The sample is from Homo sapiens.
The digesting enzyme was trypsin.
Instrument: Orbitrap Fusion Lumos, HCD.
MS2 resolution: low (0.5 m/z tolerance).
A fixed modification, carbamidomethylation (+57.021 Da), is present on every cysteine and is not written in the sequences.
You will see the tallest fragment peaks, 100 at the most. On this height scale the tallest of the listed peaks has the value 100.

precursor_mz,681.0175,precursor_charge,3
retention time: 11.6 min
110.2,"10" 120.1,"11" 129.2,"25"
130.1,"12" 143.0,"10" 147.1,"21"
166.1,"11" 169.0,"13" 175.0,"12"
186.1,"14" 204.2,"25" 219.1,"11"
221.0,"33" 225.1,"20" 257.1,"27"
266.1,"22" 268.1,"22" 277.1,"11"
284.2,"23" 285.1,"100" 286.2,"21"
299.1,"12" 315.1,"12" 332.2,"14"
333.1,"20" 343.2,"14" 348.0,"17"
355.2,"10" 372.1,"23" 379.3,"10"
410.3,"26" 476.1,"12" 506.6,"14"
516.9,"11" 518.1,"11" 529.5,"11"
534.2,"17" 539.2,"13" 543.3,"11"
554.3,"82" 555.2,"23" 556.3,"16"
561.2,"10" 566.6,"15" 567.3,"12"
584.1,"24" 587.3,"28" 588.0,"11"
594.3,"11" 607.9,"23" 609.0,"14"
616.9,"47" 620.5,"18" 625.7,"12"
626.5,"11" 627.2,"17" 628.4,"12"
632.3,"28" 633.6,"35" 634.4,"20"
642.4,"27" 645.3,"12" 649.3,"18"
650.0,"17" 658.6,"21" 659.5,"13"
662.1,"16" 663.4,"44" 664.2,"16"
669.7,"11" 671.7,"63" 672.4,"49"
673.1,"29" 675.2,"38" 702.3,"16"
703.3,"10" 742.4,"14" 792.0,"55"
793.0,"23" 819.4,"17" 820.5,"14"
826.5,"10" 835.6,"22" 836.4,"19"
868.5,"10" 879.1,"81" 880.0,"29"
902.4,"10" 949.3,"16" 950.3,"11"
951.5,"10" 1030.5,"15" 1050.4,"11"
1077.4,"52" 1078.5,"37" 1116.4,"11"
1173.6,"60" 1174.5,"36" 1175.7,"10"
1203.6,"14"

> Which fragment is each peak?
[(175.0, "y1 +R"), (554.3, "y6"), (819.4, "y8 +HK"), (1173.6, "y12"), (587.3, "y12++"), (792.0, "y16++"), (835.6, "y17++ +S"), (879.1, "y18++ +S"), (285.1, "b2 +FH"), (372.1, "b3 +S"), (627.2, "b6 +SPA"), (868.5, "b8 +LQ"), (257.1, "a2"), (675.2, "p-H2O+++"), (120.1, "immonium F"), (555.2, "y6 M+1"), (1174.5, "y12 M+1")]

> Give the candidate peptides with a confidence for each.
FHSSPALQPAADHKPGPGAR 0.99

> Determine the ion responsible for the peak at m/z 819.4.
At m/z 819.4: y8, corresponding to the last 8 residues (HKPGPGAR), charge 1+.

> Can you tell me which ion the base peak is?
The m/z 285.1 peak is b2, meaning the first 2 residues (FH), charge 1+.

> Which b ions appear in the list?
b2, b3, b6 and b8.

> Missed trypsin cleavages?
There are none.